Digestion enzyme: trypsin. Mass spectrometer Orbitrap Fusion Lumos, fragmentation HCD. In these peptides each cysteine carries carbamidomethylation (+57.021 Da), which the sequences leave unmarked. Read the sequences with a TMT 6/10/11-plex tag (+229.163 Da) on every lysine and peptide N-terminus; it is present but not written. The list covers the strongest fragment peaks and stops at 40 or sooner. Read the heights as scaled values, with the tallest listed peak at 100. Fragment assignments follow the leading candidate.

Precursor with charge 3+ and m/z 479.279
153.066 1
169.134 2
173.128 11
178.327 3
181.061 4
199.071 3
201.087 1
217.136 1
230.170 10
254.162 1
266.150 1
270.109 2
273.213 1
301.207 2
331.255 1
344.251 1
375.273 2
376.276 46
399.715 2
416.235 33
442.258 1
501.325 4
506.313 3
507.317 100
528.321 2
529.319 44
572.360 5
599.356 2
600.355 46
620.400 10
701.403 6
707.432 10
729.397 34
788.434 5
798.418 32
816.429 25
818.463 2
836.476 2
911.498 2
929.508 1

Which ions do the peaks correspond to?
376.276 [y1] | 507.317 [y2] | 254.162 [y2 2+] | 620.400 [y3] | 707.432 [y4] | 836.476 [y5] | 600.355 [b3] | 729.397 [b4] | 816.429 [b5] | 929.508 [b6] | 818.463 [y5-H2O] | 798.418 [b5-H2O] | 911.498 [b6-H2O] | 572.360 [a3] | 701.403 [a4] | 788.434 [a5] | 230.170 [tag ion]

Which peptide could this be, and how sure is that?
QELESLMK
P(correct): 0.99
Other contenders: none in contention

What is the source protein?
Leucine zipper putative tumor suppressor 1 (LZTS1, Q9Y250), residues 347 to 354.

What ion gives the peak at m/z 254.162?
The ion y2 2+ gives the peak at m/z 254.162; it corresponds to the last 2 residues (MK), charge 2+.

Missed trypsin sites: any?
No site was missed.

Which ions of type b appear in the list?
b3, b4, b5 and b6.